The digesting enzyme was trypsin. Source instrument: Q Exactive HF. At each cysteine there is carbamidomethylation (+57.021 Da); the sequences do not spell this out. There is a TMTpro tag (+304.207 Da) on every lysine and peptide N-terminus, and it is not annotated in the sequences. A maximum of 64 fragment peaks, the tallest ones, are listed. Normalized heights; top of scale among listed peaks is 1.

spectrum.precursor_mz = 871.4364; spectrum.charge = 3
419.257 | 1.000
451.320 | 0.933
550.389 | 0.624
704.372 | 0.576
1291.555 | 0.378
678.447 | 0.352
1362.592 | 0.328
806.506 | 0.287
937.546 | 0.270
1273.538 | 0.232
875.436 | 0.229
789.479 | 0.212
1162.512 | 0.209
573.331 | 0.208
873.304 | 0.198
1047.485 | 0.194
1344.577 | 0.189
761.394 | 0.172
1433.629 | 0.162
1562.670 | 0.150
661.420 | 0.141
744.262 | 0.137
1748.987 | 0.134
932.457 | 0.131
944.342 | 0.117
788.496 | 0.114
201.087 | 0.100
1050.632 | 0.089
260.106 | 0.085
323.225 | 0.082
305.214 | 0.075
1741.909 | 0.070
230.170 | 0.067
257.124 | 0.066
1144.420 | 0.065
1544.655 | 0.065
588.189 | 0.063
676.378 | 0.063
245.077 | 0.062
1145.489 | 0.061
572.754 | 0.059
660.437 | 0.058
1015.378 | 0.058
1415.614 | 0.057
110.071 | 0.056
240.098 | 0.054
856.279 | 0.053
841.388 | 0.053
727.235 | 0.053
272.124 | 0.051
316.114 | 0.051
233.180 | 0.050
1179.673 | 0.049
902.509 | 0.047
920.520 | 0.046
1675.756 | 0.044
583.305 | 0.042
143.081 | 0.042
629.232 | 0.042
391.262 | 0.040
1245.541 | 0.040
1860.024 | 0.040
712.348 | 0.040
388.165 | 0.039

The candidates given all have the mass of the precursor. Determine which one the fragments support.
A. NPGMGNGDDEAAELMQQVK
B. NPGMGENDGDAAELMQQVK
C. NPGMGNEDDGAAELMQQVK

Chosen: A (NPGMGNGDDEAAELMQQVK). b and y ion matches: 20 for A, 16 for B and 17 for C.

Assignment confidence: 99%
Peak assignments: int AA (143.081), int EA (201.087), int DE (245.077), int QQ (257.124), int MQ (260.106), int EAA (272.124), cleaved tag (305.214), int DEA (316.114), int MQQ (388.165), a1 (391.262), b1 (419.257), y1 (451.320), y2 (550.389), b3 (573.331), y3-H2O (660.437), y3-NH3 (661.420), a4 (676.378), y3 (678.447), b4 (704.372), b5 (761.394), y4-H2O (788.496), y4-NH3 (789.479), y4 (806.506), b6 (875.436), y5-NH3 (920.520), b7 (932.457), y5 (937.546), b8 (1047.485), y6 (1050.632), b9-NH3 (1145.489), b9 (1162.512), y7 (1179.673), b10-H2O (1273.538), b10 (1291.555), b11-H2O (1344.577), b11 (1362.592), b12-H2O (1415.614), b12 (1433.629), b13-H2O (1544.655), b13 (1562.670), b14 (1675.756)